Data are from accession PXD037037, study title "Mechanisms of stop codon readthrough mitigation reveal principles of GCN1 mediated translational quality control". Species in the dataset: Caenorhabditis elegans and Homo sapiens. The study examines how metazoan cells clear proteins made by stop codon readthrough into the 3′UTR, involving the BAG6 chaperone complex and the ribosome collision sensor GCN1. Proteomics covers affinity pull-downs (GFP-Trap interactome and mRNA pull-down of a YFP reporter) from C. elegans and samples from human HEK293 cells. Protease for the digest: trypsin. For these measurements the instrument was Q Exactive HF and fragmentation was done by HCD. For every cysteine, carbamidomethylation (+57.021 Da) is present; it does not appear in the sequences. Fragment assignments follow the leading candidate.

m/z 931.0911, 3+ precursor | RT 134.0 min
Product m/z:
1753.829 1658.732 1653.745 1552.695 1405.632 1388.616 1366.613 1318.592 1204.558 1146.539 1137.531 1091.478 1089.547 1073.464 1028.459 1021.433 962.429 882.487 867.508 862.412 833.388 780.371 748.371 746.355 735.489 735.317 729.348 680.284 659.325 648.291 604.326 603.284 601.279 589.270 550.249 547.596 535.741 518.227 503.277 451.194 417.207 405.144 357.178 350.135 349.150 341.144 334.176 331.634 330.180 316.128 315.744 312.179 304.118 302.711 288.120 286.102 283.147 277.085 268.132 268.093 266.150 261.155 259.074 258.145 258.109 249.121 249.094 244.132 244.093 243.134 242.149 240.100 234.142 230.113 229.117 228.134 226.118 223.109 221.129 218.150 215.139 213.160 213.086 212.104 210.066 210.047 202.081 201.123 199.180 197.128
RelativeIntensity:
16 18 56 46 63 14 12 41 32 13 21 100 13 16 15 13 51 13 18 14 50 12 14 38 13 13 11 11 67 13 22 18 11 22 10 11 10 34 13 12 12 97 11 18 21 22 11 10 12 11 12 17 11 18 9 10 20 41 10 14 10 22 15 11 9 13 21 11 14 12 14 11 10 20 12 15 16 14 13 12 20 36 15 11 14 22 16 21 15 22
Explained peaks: 312.179 (y2); 659.325 (y5); 746.355 (y6); 833.388 (y7); 962.429 (y8); 1091.478 (y9); 1204.558 (y10); 1318.592 (y11); 1405.632 (y12); 1552.695 (y13); 1653.745 (y14); 277.085 (b2); 405.144 (b3); 518.227 (b4); 589.270 (b5); 1073.464 (y9-H2O); 1388.616 (y12-NH3); 213.086 (b2-CH4SO); 259.074 (b2-H2O); 341.144 (b3-CH4SO); 1021.433 (b9-H2O); 249.094 (a2); 201.123 (VT internal); 202.081 (SN internal); 215.139 (IE-CO internal); 221.129 (TF-CO internal); 228.134 (NI internal); 230.113 (EQ-CO internal); 240.100 (EQ-H2O internal); 242.149 (QL internal); 243.134 (IE internal); 249.121 (TF internal); 258.109 (EQ internal); 288.120 (ATD internal); 334.176 (SFV internal); 349.150 (FSN internal); 350.135 (DSF internal); 357.178 (NIE internal)
What it could be: {"M(+15.99)EQLATDSFVTFSNIEESSPSYHR": "99%"}
Formula: C120H179N31O44S | Monoisotopic mass: 2790.2443 Da | Explained intensity: 60% | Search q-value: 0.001 | Protein: Protein EFR3 homolog (efr-3, Q09263) | Position in protein: 114-137 | Precursor neutral mass: 2790.251 Da | Order taken from the database: M1-E2, T6-V10, P20-Y22, H23-R24